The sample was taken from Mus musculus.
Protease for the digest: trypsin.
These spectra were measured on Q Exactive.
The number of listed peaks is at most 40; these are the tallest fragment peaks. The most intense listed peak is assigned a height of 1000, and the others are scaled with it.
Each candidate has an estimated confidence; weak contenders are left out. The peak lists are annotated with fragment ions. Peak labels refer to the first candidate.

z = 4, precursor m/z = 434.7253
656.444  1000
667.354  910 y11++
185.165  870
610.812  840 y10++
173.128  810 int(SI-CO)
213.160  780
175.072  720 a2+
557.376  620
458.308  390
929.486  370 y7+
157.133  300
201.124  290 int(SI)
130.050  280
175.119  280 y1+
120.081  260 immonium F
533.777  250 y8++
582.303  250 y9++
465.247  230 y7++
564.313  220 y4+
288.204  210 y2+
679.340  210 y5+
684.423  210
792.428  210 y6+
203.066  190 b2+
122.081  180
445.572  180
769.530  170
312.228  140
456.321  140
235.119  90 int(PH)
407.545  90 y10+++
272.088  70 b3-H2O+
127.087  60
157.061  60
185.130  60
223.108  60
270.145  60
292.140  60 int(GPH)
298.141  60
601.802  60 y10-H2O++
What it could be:
1. DSSILGPHHLDEFIR	confident, 99%
PTMs: none
Formula: C77H118N22O24
Cleavages seen: 11 of 14
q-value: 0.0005
Source protein: Voltage-dependent N-type calcium channel subunit alpha-1B (Cacna1b, O55017)
Location: 1708-1722
Observed mass: 1734.872 Da
Residues whose order the peaks leave open: D1-S2, S3-I4, E12-F13